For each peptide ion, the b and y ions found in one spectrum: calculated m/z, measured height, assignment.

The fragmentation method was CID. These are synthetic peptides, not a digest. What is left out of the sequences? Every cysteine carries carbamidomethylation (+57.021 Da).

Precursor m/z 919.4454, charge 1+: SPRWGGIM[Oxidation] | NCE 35
```
341.193[13%] b3
527.273[6%] b4
579.260[10%] y5
584.294[2%] b5
641.315[9%] b6
735.361[88%] y6
754.399[100%] b7
```

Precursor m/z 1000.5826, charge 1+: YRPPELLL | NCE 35
```
320.172[6%] b2
584.365[3%] y5
643.320[21%] b5
681.418[100%] y6
756.404[10%] b6
837.519[2%] y7
869.488[22%] b7
```

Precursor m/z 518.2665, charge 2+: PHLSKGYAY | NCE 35
```
182.081[7%] y1
235.119[83%] b2
253.118[7%] y2
348.203[10%] b3
392.211[3%] b7++
416.182[1%] y3
427.730[26%] b8++
435.235[3%] b4
469.740[100%] y8++
473.203[2%] y4
563.330[5%] b5
601.298[5%] y5
620.352[7%] b6
688.330[36%] y6
783.415[11%] b7
801.414[78%] y7
854.452[10%] b8
938.473[5%] y8
```

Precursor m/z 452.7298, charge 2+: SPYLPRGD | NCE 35
```
185.092[15%] b2
347.167[1%] y3
348.155[21%] b3
357.700[1%] b6++
360.687[10%] y6++
386.211[2%] b7++
409.214[36%] y7++
444.220[100%] y4
461.239[9%] b4
557.304[24%] y5
558.292[6%] b5
720.367[29%] y6
```

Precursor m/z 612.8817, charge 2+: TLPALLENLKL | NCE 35
```
215.139[2%] b2
260.197[2%] y2
487.324[2%] y4
496.313[4%] b5
505.816[100%] y9++
547.334[4%] b10++
729.451[4%] y6
738.440[2%] b7
842.535[2%] y7
965.567[6%] b9
1010.624[15%] y9
1093.662[3%] b10
```

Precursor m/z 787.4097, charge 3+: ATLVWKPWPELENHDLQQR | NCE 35
```
272.664[1%] y4++
286.176[5%] b3
385.245[7%] b4
398.739[4%] b7++
431.236[5%] y3
455.728[7%] y7++
491.779[3%] b8++
520.249[3%] y8++
540.305[2%] b9++
544.320[16%] y4
571.324[11%] b5
576.791[19%] y9++
604.827[2%] b10++
641.313[4%] y10++
659.347[25%] y5
661.369[3%] b11++
689.839[30%] y11++
699.419[7%] b6
725.890[4%] b12++
796.472[7%] b7
831.405[100%] y13++
851.441[8%] b14++
895.453[45%] y14++
908.954[18%] b15++
910.449[11%] y7
965.497[4%] b16++
982.551[9%] b8
988.492[64%] y15++
1029.526[18%] b17++
1038.026[16%] y16++
1039.492[7%] y8
1079.604[3%] b9
1093.555[11%] b18++
1094.568[12%] y17++
1145.092[3%] y18++
1152.576[5%] y9
1208.646[7%] b10
1378.671[11%] y11
1450.773[3%] b12
1564.750[1%] y12
1661.803[2%] y13
```

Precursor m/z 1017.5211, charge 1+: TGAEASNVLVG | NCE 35
```
631.268[2%] b7
730.337[21%] b8
843.421[27%] b9
942.489[100%] b10
```

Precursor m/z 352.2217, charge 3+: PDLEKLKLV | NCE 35
```
118.086[16%] y1
213.087[37%] b2
231.170[12%] y2
236.678[24%] y4++
292.158[18%] b5++
300.726[31%] y5++
326.171[20%] b3
359.265[16%] y3
365.247[2%] y6++
412.747[49%] b7++
421.789[41%] y7++
455.214[45%] b4
469.289[100%] b8++
472.349[39%] y4
479.303[94%] y8++
583.309[10%] b5
600.444[6%] y5
696.393[4%] b6
```

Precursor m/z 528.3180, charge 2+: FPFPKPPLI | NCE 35
```
245.128[38%] b2
284.197[3%] y5++
332.723[9%] y6++
342.239[2%] y3
392.197[33%] b3
406.229[59%] b7++
439.292[25%] y4
454.784[61%] y8++
462.771[67%] b8++
489.250[2%] b4
567.386[8%] y5
617.345[4%] b5
664.439[100%] y6
811.508[53%] y7
908.560[2%] y8
924.534[11%] b8
```

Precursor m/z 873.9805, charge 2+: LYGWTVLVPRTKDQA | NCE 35
```
277.155[1%] b2
520.255[3%] b4
562.283[2%] y5
563.833[3%] y10++
593.343[2%] b10++
614.356[3%] y11++
621.303[2%] b5
643.866[2%] b11++
707.396[7%] y12++
718.384[2%] y6
720.372[7%] b6
735.907[22%] y13++
765.427[11%] b13++
815.437[100%] y7
817.438[16%] y14++
829.457[33%] b14++
833.456[12%] b7
914.505[43%] y8
932.524[9%] b8
1027.589[36%] y9
1029.577[7%] b9
1126.658[14%] y10
1227.706[15%] y11
1286.726[2%] b11
1414.821[3%] b12
1470.806[2%] y13
1529.848[4%] b13
```

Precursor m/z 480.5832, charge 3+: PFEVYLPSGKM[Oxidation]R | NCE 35
```
245.128[20%] b2
297.655[1%] y5++
322.154[1%] y2
346.181[59%] y6++
374.171[18%] b3
402.723[7%] y7++
450.249[2%] y3
473.239[10%] b4
484.255[2%] y8++
507.271[6%] y4
533.789[40%] y9++
594.303[10%] y5
598.311[100%] y10++
636.303[24%] b5
671.845[88%] y11++
691.356[49%] y6
749.387[15%] b6
804.440[3%] y7
967.503[2%] y8
```

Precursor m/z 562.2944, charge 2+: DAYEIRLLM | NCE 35
```
187.071[4%] b2
263.142[13%] y2
350.135[12%] b3
374.685[1%] b6++
376.226[7%] y3
431.227[20%] b7++
469.262[46%] y7++
479.177[29%] b4
487.769[100%] b8++
504.781[2%] y8++
532.328[35%] y4
592.261[14%] b5
645.412[31%] y5
748.362[14%] b6
774.454[28%] y6
861.446[43%] b7
937.518[14%] y7
974.531[72%] b8
```